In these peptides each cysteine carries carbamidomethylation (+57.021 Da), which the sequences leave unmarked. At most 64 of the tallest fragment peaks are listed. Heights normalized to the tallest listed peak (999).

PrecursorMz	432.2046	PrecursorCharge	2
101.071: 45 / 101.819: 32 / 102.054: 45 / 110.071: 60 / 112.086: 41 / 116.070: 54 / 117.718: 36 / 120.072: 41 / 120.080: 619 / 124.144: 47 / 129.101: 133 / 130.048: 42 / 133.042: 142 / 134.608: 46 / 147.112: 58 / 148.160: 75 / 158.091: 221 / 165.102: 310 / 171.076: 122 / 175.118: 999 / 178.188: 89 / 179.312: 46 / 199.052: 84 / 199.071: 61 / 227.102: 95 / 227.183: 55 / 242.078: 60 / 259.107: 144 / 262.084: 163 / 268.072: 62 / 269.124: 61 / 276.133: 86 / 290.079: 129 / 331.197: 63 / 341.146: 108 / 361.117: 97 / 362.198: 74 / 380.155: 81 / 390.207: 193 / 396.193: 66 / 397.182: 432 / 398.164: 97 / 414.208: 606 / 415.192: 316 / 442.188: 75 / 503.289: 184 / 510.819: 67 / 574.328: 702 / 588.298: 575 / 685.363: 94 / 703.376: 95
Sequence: CEALSQR
Confidence in the match: confident
PTMs: only the fixed ones; Theoretical neutral mass: 862.3967 Da; Precursor error: -2.4 ppm; Backbone bonds with an ion: 5 of 6; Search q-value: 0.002; Order not fixed by the main ion series: S5-Q6
Assigned peaks: 101.071 = imm Q | 102.054 = imm E | 112.086 = imm R-17 | 133.042 = a1 | 158.091 = y1-17 | 175.118 = y1 | 262.084 = a2 | 290.079 = b2 | 361.117 = b3 | 390.207 = y3 | 503.289 = y4 | 574.328 = y5 | 685.363 = y6-18 | 703.376 = y6

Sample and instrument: Cleavage enzyme: trypsin. Instrument of acquisition: Orbitrap Fusion Lumos.